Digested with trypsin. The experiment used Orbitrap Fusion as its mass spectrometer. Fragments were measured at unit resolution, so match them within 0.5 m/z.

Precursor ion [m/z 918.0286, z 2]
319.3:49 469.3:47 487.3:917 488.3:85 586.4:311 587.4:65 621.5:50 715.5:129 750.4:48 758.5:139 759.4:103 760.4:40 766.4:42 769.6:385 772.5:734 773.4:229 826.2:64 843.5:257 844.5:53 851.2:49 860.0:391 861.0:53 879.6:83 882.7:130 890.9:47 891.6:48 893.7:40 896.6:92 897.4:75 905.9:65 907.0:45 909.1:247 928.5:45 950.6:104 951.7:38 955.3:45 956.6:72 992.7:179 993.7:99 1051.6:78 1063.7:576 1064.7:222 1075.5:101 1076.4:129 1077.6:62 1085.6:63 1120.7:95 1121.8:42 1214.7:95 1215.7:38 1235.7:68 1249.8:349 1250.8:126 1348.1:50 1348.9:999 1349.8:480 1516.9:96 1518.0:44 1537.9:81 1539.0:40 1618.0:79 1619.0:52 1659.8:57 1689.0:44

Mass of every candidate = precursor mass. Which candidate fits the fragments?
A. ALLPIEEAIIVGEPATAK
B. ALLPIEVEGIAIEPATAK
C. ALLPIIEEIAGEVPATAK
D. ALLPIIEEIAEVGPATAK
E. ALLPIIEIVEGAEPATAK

ALLPIIEEIAGEVPATAK, option C. b and y ions that find a matching peak: 14 for A, 10 for B, 24 for C, 20 for D and 14 for E.

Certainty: 99%
Peaks accounted for: y3 at 319.3; y5-H2O at 469.3; y5 at 487.3; y5 iso1 at 488.3; y6 at 586.4; y6 iso1 at 587.4; b6 at 621.5; y7 at 715.5; b7 at 750.4; y15²⁺ at 769.6; y8 at 772.5; y8 iso1 at 773.4; y16²⁺ at 826.2; y9 at 843.5; y9 iso1 at 844.5; b8 at 879.6; y17²⁺ at 882.7; parent-H2O²⁺ at 909.1; y10 at 956.6; b9 at 992.7; b9 iso1 at 993.7; b10 at 1063.7; b10 iso1 at 1064.7; y11 at 1085.6; b11 at 1120.7; b11 iso1 at 1121.8; y12 at 1214.7; y12 iso1 at 1215.7; b12 at 1249.8; b12 iso1 at 1250.8; b13 at 1348.9; b13 iso1 at 1349.8; b15 at 1516.9; b15 iso1 at 1518.0; y15 at 1537.9; y15 iso1 at 1539.0; b16 at 1618.0; b16 iso1 at 1619.0; b17 at 1689.0